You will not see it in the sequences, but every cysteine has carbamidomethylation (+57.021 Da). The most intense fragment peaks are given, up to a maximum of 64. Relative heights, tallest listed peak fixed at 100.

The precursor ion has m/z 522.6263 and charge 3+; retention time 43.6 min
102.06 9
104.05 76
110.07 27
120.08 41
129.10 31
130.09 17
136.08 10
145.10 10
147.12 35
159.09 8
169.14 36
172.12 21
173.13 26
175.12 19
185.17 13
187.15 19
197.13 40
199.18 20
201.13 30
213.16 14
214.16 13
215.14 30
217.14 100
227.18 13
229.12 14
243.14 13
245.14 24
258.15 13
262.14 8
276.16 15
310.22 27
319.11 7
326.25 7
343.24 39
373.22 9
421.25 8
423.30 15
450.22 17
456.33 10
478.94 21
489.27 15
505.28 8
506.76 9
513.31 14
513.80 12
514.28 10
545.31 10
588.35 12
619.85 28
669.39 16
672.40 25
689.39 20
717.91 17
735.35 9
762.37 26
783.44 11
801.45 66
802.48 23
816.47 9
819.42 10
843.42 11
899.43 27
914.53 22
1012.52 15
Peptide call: MPVLIIHGTQAEEK (confidence 0.99)
Formula: C69H116N18O21S; Mass error: +18.3 ppm; Cleavages seen: 8 of 13; Measured neutral mass: 1564.857 Da; Order taken from the database: G8-E12
Ion assignments: 102.06 = imm E | 104.05 = imm M | 110.07 = imm H | 129.10 = y1-H2O | 130.09 = y1-NH3 | 147.12 = y1 | 258.15 = y2-H2O | 276.16 = y2 | 310.22 = PVL internal | 326.25 = VLI internal | 423.30 = PVLI internal | 450.22 = y8++ | 478.94 = y13+++ | 506.76 = y9++ | 619.85 = y11++ | 669.39 = y12++ | 717.91 = y13++ | 762.37 = y7 | 783.44 = precursor++ | 899.43 = y8 | 1012.52 = y9
Likely interfering peptide: MLESELPVK, charge 2, m/z 523.29; its peaks: 245.14 = b2 | 343.24 = y3 | 456.33 = y4 | 672.40 = y6 | 801.45 = y7 | 914.53 = y8

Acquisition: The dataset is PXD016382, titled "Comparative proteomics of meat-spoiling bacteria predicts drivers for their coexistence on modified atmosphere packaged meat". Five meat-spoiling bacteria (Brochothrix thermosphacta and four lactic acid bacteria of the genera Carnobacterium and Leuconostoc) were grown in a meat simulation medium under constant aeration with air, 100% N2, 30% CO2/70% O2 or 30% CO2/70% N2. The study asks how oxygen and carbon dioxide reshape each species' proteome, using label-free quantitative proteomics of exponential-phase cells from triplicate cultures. Sample details: material: bacterial cells; medium: meat simulation medium; time: exponential growth phase. Protease: trypsin. MS instrument: Q Exactive HF-X | fragmentation: HCD.